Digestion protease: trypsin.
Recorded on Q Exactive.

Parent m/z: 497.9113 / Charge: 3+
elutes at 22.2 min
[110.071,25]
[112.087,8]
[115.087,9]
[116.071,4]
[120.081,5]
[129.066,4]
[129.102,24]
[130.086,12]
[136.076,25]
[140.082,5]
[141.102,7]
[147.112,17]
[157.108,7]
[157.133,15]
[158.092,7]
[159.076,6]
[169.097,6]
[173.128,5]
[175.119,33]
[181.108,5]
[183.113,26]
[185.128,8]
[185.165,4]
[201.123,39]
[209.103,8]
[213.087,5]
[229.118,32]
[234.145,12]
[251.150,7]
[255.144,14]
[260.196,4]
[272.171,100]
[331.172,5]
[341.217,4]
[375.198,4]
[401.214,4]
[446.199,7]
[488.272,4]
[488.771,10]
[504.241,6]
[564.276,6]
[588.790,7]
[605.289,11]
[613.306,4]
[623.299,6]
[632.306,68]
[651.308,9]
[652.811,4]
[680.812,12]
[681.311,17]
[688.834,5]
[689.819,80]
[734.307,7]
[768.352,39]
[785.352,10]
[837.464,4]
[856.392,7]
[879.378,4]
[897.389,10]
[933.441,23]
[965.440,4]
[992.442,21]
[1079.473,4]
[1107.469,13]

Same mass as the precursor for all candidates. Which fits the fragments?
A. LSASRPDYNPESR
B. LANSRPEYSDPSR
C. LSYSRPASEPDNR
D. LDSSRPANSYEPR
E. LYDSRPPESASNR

Candidate D. Number of matched b and y ions: 3 for A, 3 for B, 3 for C, 10 for D and 2 for E.

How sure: secure
Labelled peaks:
ion	m/z
R-NH3 immonium	112.087
Y immonium	136.076
PA-CO internal	141.102
y1-H2O+	157.108
y1-NH3+	158.092
PA internal	169.097
y1+	175.119
a2+	201.123
b2+	229.118
y2-NH3+	255.144
y2+	272.171
SSR internal	331.172
y3+	401.214
DSSR internal	446.199
y4+	564.276
y10++	588.790
y11-H2O++	623.299
y11++	632.306
y5+	651.308
y12-H2O++	680.812
y12-NH3++	681.311
y12++	689.819
y8+	933.441